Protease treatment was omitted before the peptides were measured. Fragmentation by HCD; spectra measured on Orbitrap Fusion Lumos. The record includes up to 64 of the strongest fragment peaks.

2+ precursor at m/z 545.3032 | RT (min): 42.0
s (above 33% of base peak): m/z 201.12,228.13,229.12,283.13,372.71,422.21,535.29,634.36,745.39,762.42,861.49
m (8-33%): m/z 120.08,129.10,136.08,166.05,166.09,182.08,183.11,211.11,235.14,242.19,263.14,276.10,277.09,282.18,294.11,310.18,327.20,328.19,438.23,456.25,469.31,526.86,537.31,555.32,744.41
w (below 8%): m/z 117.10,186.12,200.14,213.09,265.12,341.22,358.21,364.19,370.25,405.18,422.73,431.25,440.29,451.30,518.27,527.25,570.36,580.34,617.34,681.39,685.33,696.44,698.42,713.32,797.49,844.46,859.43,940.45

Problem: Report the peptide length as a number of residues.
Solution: The peptide is 9 residues long.

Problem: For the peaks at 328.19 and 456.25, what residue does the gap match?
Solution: Difference 128.06, in line with glutamine (Q) (residue mass 128.06).

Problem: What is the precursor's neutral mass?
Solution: 1088.592 Da, i.e. (m/z − 1.00728) × 2.

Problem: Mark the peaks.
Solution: {"y1": 166.05, "VQ-CO internal": 200.14, "a2": 201.12, "b2-H2O": 211.11, "VQ internal": 228.13, "b2": 229.12, "IK internal": 242.19, "y2-H2O": 276.10, "y2-NH3": 277.09, "y2": 294.11, "b3-H2O": 310.18, "VVQ internal": 327.20, "b3": 328.19, "QVI internal": 341.22, "y3-CH4SO": 358.21, "IKQ internal": 370.25, "y3-NH3": 405.18, "y3": 422.21, "y7-NH3^2": 422.73, "y7^2": 431.25, "b4-H2O": 438.23, "VQVI internal": 440.29, "b4": 456.25, "QVIK internal": 469.31, "y4-NH3": 518.27, "y4": 535.29, "b5-H2O": 537.31, "b5": 555.32, "y5-CH4SO": 570.36, "y5-NH3": 617.34, "y5": 634.36, "y6-CH4SO": 698.42, "y6-NH3": 745.39, "y6": 762.42, "y7-CH4SO": 797.49, "y7-NH3": 844.46, "y7": 861.49}

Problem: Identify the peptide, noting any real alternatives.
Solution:
1) EVVQVIKQM(ox) - firm, 99%

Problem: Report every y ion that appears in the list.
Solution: y1, y2, y3, y4, y5, y6 and y7.

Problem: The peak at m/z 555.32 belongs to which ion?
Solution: m/z 555.32: b5, the first 5 residues (EVVQV), charge 1+.